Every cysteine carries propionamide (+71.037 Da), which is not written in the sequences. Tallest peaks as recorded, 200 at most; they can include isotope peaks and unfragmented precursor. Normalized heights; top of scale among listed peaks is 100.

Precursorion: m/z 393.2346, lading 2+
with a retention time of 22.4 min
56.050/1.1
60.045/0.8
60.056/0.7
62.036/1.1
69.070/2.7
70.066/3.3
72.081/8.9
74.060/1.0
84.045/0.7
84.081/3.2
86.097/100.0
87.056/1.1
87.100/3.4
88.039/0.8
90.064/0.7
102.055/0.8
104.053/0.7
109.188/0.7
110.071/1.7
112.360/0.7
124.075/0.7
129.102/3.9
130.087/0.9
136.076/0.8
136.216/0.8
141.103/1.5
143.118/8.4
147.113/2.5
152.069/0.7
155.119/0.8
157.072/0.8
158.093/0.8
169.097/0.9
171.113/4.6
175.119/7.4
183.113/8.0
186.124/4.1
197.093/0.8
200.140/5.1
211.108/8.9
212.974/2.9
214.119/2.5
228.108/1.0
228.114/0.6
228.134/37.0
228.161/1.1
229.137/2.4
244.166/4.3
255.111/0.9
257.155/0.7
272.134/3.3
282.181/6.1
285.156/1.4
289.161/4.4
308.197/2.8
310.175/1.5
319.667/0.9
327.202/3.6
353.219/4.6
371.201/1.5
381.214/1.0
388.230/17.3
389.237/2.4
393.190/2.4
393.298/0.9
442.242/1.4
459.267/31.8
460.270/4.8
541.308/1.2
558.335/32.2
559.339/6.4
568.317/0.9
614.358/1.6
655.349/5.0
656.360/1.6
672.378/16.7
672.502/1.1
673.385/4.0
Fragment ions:
| m/z | ion |
|---|---|
| 175.12 | y(1) +R |
| 289.16 | y(2) +N |
| 388.23 | y(3) +V |
| 459.27 | y(4) +A |
| 558.34 | y(5) +V |
| 672.38 | y(6) +N |
| 228.13 | b(2) +IN |
| 327.20 | b(3) +V |
| 158.09 | y(1)-NH3 |
| 272.13 | y(2)-NH3 |
| 371.20 | y(3)-NH3 |
| 442.24 | y(4)-NH3 |
| 541.31 | y(5)-NH3 |
| 655.35 | y(6)-NH3 |
| 211.11 | b(2)-NH3 |
| 310.18 | b(3)-NH3 |
| 381.21 | b(4)-NH3 |
| 200.14 | a(2) |
| 143.12 | VA-CO internal |
| 171.11 | VA internal |
| 186.12 | NV-CO internal |
| 214.12 | NV internal |
| 285.16 | NVA internal |
| 72.08 | imm. V |
| 86.10 | imm. L/I |
| 87.06 | imm. N |
| 87.10 | imm. L/I isotope |
| 229.14 | b(2) isotope |
| 389.24 | y(3) isotope |
| 460.27 | y(4) isotope |
| 559.34 | y(5) isotope |
| 673.39 | y(6) isotope |
Candidates, best first:
  INVAVNR - 0.99
Calculated monoisotopic mass: 784.4555 Da; Precursor mass error: -1.1 ppm; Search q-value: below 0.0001; Protein's organism: Bos taurus; Order not fixed by the main ion series: none

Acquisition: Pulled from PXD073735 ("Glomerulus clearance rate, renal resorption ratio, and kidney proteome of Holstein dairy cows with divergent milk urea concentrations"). The origin of the sample is Bos taurus. Conditions of this sample: strain: German Holstein; material: kidney cortex and medulla; medium: total mixed ration, 15% crude protein. The proteins had been digested by trypsin. Acquired on Q Exactive HF.